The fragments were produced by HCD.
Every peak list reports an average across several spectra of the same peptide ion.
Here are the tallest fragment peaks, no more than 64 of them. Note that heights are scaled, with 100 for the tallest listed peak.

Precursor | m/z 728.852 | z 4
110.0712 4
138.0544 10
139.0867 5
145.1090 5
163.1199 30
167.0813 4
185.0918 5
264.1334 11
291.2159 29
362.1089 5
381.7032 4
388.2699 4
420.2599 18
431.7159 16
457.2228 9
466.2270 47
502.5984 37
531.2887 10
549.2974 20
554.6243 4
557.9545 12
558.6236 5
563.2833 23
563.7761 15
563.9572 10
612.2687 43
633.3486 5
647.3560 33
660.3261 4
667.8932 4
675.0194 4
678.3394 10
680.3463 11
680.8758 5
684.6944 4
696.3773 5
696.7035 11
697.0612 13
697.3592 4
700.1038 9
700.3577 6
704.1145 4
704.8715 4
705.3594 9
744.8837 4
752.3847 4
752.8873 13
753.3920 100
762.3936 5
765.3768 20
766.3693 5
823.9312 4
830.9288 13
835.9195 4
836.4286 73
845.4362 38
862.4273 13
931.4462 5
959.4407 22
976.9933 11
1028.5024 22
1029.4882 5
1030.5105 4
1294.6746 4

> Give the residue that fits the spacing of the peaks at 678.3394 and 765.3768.
The two peaks differ by 87.0374; this matches serine (S), residue mass 87.0320.

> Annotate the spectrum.
291.2159 y1 +K(itraq4) | 420.2599 y2 +E | 549.2974 y3 +E | 678.3394 y4 +E | 765.3768 y5 +S | 862.4273 y6 +P | 431.7159 y6++ | 612.2687 y9++ +PPS(ph) | 762.3936 b5 | 381.7032 b5++ | 647.3560 b8++ +VC(cam)K(itraq4) | 753.3920 b10++ +PD | 502.5984 b10+++ | 845.4362 b12++ +PS | 563.9572 b12+++ | 531.2887 y3-H2O | 660.3261 y4-H2O | 931.4462 y7-H3PO4 | 466.2270 y7-H3PO4++ | 1028.5024 y8-H3PO4 | 563.2833 y9-H3PO4++ | 264.1334 b3-NH3++ | 744.8837 b10-NH3++ | 836.4286 b12-H2O++ | 976.9933 b15-H3PO4++ | 167.0813 internal PS-H2O | 185.0918 internal PS | 362.1089 internal PPS(ph) | 145.1090 whole tag | 563.7761 y9-H3PO4++ M+1 | 766.3693 y5 M+1

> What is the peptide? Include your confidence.
(itraq4)-RNEAFVC(cam)K(itraq4)PDPSPPS(ph)PSEEEK(itraq4) (prob. 95%)

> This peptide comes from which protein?
Protein scribble homolog (Scrib, Q80U72), residues 492 to 512.

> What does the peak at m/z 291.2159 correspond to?
The ion y1 accounts for m/z 291.2159: the last residue (K), charge 1+.